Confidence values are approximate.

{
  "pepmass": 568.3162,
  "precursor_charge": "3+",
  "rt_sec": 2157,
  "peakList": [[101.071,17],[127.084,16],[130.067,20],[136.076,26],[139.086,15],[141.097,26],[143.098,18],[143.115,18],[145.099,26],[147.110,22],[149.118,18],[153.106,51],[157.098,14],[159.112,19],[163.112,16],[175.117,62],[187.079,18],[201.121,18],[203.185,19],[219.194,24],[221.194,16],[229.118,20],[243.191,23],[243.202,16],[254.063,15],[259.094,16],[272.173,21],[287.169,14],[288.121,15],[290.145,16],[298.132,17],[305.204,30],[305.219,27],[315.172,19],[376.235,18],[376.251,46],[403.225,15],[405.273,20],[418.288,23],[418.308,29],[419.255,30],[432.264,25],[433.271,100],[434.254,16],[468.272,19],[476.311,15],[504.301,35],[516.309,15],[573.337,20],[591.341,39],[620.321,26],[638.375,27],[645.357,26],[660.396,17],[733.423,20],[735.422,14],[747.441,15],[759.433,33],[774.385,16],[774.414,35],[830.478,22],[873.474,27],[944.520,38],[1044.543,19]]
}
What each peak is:
101.071	imm(Q)
175.117	y1
290.145	y2
376.251	b1
403.225	y3
476.311	a2
504.301	b2
516.309	y4
573.337	b3-H2O
591.341	b3
645.357	y5
759.433	b5
774.385	y6
830.478	b6
873.474	y7
944.520	y8
Candidate: [iTRAQ8plex]-AQSPAAVEEILDR, probability 0.99
Theoretical neutral mass: 1701.9204 Da | Backbone bonds with an ion: 11 of 12 | Source protein: Bet1 golgi vesicular membrane trafficking protein like (BET1L, A0ABI7W4Z0) | Position in protein: 7-19 | Observed mass: 1701.927 Da | Residues whose order the peaks leave open: P4-A5

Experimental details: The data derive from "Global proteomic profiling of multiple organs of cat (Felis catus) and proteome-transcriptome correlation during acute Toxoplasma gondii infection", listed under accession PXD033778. The origin of the sample is Felis catus. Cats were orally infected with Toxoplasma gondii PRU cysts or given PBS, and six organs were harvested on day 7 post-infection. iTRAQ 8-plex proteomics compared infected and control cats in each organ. enzyme=trypsin. These spectra were measured on TripleTOF 5600.